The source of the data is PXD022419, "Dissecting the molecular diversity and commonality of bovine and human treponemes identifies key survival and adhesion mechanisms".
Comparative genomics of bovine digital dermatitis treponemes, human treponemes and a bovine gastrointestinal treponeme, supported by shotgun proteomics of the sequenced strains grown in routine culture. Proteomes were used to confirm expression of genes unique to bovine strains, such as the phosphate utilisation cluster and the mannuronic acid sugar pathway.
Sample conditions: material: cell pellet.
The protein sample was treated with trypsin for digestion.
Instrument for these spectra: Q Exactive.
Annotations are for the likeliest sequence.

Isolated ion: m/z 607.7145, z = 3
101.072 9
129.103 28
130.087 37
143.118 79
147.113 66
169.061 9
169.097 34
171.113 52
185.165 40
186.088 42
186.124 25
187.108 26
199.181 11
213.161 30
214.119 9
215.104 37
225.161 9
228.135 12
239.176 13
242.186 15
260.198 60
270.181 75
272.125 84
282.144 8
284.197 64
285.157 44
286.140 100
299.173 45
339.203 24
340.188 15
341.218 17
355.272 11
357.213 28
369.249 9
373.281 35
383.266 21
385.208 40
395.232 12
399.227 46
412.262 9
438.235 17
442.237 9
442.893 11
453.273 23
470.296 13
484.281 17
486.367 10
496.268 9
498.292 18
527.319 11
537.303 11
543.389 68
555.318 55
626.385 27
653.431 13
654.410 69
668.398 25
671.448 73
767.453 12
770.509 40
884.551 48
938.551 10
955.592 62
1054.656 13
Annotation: y1 +K 147.113 | y2 +L 260.198 | y3 +L 373.281 | y4 +L 486.367 | y5 +G 543.389 | y6 +Q 671.448 | y7 +V 770.509 | y8 +N 884.551 | y9 +A 955.592 | y10 +V 1054.656 | b2 +VD 215.104 | b3 +G 272.125 | b4 +L 385.208 | b5 +L 498.292 | b8 +VGI 767.453 | y1-H2O 129.103 | y1-NH3 130.087 | y2-H2O 242.186 | y3-H2O 355.272 | y6-NH3 654.410 | y9-NH3 938.551 | a2 187.108 | a4 357.213 | a5 470.296 | internal GL-CO 143.118 | internal GL 171.113 | internal LV-CO 185.165 | internal AN 186.088 | internal NV-CO 186.124 | internal LV 213.161 | internal NV 214.119 | internal VQ 228.135 | internal LVG 270.181 | internal GLL 284.197 | internal VAN 285.157 | internal DGL 286.140 | internal QGL 299.173 | internal GIVA 341.218 | internal VGIV 369.249 | internal GLLV 383.266 | internal DGLL 399.227 | imm. Q 101.072
Proposed sequence: VDGLLVGIVANVQGLLLK (99%)
Modifications: none
Formula: C84H149N21O23
Intensity explained: 81%
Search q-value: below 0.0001
Precursor neutral mass: 1820.122 Da
Residues whose order the peaks leave open: V1-D2, V6-I8